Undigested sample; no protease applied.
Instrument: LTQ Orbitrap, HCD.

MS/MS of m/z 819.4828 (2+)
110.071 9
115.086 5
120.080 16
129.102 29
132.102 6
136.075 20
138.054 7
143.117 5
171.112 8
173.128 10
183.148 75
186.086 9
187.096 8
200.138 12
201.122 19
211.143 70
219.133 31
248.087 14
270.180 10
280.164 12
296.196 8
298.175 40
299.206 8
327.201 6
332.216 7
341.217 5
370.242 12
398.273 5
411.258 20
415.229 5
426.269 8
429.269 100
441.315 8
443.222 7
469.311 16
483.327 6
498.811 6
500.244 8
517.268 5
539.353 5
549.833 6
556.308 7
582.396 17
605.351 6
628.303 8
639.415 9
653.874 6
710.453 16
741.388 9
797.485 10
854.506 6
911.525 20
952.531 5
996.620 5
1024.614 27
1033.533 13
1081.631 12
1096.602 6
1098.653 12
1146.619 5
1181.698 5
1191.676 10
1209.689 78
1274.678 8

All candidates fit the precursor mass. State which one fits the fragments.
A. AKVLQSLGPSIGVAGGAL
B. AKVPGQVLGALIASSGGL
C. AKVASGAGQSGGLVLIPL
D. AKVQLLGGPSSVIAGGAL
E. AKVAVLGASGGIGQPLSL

AKVAVLGASGGIGQPLSL (E). Matched fragment ions of the b and y series: 4 for A, 3 for B, 6 for C, 4 for D and 19 for E.

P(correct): 99%
Ions assigned:
m/z 132.10: y1
m/z 143.12: VA-CO internal
m/z 171.11: VA internal
m/z 183.15: PL-CO internal
m/z 186.09: GQ internal
m/z 200.14: b2
m/z 201.12: y2-H2O
m/z 211.14: PL internal
m/z 219.13: y2
m/z 270.18: VAV internal
m/z 280.16: PLS-H2O internal
m/z 298.18: PLS internal
m/z 299.21: b3
m/z 332.22: y3
m/z 341.22: AVLG internal
m/z 370.24: b4
m/z 398.27: KVAV internal
m/z 411.26: y4-H2O
m/z 429.27: y4
m/z 441.32: a5
m/z 469.31: b5
m/z 582.40: b6
m/z 605.35: b14²⁺
m/z 639.42: b7
m/z 653.87: b15²⁺
m/z 710.45: b8
m/z 797.49: b9
m/z 854.51: b10
m/z 911.53: b11
m/z 996.62: a12
m/z 1024.61: b12
m/z 1081.63: b13
m/z 1181.70: a14
m/z 1191.68: b14-H2O
m/z 1209.69: b14